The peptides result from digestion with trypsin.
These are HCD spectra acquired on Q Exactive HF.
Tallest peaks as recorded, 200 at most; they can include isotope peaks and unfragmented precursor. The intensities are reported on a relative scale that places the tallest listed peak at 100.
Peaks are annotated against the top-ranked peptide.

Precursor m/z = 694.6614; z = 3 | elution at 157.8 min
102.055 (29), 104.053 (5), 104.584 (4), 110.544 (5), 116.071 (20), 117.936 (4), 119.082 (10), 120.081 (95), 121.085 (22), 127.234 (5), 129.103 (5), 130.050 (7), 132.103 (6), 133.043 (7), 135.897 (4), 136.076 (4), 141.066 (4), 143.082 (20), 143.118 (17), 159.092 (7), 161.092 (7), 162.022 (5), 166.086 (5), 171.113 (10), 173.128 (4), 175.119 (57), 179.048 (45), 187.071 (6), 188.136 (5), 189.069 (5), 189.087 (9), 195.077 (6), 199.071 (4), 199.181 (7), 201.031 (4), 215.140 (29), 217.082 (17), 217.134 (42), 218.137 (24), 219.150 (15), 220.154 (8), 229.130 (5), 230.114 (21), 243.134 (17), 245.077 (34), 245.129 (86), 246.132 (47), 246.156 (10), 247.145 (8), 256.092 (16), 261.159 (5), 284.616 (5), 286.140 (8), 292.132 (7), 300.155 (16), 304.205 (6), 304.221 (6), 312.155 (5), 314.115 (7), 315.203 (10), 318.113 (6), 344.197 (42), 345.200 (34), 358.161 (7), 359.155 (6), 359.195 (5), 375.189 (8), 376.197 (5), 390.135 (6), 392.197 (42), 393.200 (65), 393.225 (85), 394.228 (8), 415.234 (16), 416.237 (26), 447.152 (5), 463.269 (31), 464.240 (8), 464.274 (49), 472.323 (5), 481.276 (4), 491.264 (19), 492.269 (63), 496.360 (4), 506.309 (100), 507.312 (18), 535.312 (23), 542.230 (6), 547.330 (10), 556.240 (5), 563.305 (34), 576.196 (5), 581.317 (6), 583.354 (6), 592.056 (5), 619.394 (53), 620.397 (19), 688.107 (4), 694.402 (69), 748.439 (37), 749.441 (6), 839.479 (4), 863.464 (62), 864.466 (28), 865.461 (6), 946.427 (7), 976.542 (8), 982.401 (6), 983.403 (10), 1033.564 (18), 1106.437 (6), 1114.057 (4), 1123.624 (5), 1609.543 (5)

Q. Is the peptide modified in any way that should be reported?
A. None to report.

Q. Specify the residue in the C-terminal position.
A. The residue is arginine (R).

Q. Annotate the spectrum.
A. y1 +R 175.119 | y2 +A 246.156 | y3 +F 393.225 | y4 +I 506.309 | y5 +L 619.394 | y6 +E 748.439 | y7 +D 863.464 | y8 +L 976.542 | y9 +G 1033.564 | b2 +LE 243.134 | b3 +G 300.155 | b11 1106.437 | y2-17 229.130 | b5-18 542.230 | a2 215.140 | internal GLD 286.140 | internal EGM 318.113 | internal LDE 358.161 | internal MEE 390.135 | internal EGME 447.152 | imm(E) 102.055 | imm(M) 104.053 | imm(F) 120.081 | imm(F)+i 121.085 | y3+i 394.228 | y4+i 507.312 | y5+i 620.397 | y6+i 749.441 | y7+i 864.466

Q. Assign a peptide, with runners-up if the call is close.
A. LEGMEESGSEGLDELIFAR
P(correct): 0.99

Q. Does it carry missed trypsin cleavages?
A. None were missed.

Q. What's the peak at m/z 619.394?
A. The m/z 619.394 peak is y5, meaning the last 5 residues (LIFAR), charge 1+.

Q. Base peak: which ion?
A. m/z 506.309: y4, the last 4 residues (IFAR), charge 1+.